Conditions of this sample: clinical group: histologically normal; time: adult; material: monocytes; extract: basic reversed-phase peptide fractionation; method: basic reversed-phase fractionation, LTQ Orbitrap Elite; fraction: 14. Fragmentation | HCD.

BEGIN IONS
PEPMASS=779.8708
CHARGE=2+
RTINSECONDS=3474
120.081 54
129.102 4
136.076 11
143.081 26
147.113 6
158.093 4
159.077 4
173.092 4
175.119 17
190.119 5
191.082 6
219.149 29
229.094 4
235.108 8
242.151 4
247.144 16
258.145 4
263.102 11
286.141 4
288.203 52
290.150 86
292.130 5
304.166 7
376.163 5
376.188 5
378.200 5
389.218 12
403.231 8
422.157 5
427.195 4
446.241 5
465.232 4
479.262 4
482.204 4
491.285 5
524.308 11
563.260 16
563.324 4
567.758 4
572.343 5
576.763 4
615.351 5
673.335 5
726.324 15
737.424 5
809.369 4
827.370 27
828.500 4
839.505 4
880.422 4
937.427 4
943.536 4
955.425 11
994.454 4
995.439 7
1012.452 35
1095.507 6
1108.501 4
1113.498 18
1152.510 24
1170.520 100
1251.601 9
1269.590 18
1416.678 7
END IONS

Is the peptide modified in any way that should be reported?
Yes, as follows: carbamylation on the N-terminus and carbamidomethylation on C10.

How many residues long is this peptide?
It has 13 residues.

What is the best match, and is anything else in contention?
[+43.0058]-VFVGTGQTYC[+57.0215]DLR
Assignment confidence: firm, 99%
Lower-ranked matches: -

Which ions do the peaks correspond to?
y10 at 1170.520, b2 at 290.150, imm F at 120.081, y2 at 288.203, y8 at 1012.452, internal FV-CO at 219.149, y6 at 827.370, b1 at 143.081, y10-H2O at 1152.510, y9 at 1113.498, y11 at 1269.590, y1 at 175.119, y4 at 563.260, internal FV at 247.144, y5 at 726.324, b3 at 389.218, imm Y at 136.076, y7 at 955.425, y3 at 403.231, internal FVG at 304.166, b4 at 446.241, y10-H2O^2 at 576.763, internal VGT at 258.145, y7-H2O at 937.427, y1-NH3 at 158.093, internal GT at 159.077

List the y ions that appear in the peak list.
y1, y2, y3, y4, y5, y6, y7, y8, y9, y10 and y11.

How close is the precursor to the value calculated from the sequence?
Theory gives m/z 779.8696; the error is then +1.6 ppm.